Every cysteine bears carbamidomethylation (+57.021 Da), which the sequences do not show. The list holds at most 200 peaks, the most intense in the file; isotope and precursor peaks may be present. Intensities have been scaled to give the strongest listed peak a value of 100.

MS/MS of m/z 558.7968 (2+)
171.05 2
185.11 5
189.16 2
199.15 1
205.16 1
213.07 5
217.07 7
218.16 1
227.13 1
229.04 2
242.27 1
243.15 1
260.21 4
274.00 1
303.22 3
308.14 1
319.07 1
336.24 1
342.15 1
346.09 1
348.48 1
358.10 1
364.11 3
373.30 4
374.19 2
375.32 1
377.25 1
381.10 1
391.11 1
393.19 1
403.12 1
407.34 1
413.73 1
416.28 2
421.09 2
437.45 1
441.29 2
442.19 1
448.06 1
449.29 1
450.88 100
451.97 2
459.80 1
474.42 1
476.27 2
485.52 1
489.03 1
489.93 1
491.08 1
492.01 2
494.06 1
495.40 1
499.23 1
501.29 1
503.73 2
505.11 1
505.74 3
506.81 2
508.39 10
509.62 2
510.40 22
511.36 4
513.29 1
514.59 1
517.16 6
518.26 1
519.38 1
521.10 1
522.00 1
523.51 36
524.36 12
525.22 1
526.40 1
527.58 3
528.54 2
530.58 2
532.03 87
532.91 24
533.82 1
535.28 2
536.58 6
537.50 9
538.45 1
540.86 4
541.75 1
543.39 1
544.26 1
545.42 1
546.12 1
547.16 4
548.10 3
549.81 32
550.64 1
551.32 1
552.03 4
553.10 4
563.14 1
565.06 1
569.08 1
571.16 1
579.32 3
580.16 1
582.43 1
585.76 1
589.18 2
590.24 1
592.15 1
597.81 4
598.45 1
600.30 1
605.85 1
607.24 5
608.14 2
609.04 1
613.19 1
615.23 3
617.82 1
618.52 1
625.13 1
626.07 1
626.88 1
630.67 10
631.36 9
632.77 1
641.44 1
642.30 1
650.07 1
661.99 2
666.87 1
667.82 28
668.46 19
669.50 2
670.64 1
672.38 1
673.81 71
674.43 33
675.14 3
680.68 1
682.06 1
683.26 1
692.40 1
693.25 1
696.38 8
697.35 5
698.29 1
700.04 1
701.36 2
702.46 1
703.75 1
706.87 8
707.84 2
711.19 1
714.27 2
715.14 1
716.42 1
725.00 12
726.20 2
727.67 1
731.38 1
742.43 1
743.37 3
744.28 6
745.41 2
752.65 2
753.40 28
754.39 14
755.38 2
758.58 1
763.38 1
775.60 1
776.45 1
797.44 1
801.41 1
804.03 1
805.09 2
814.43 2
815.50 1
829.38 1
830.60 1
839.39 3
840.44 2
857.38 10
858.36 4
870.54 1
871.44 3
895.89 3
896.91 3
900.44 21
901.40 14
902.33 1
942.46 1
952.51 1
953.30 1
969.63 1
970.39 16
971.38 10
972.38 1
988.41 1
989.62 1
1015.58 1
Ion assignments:
260.21 y2 +IK
373.30 y3 +I
510.40 y4 +H
696.38 y5 +W
753.40 y6 +G
900.44 y7 +F
450.88 y7^2
508.39 y8^2 +D
217.07 b2 +TD
364.11 b3 +F
421.09 b4 +G
607.24 b5 +W
744.28 b6 +H
857.38 b7 +I
970.39 b8 +I
839.39 b7-H2O
549.81 precursor-H2O^2
511.36 y4 iso1
608.14 b5 iso1
745.41 b6 iso1
754.39 y6 iso1
858.36 b7 iso1
901.40 y7 iso1
971.38 b8 iso1
Possible sequences:
- TDFGWHIIK: very high
Modified residues: none; Theoretical neutral mass: 1115.5764 Da; Explained intensity: 36%; Cleavages seen: 8 of 8; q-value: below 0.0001; Measured neutral mass: 1115.579 Da; Stretches of unproven order: none

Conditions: Species of origin: Eubacterium limosum. Recorded for this sample: strain: ATCC 8486; genome: CP019962.1; material: cells; treatment: gamma-butyrobetaine as growth substrate; dose: 50 mM; medium: defined anaerobic low salt medium. Protein cleavage by trypsin. Measurements were performed with Orbitrap Fusion as the instrument. The fragment scans are low resolution (about ±0.5 m/z).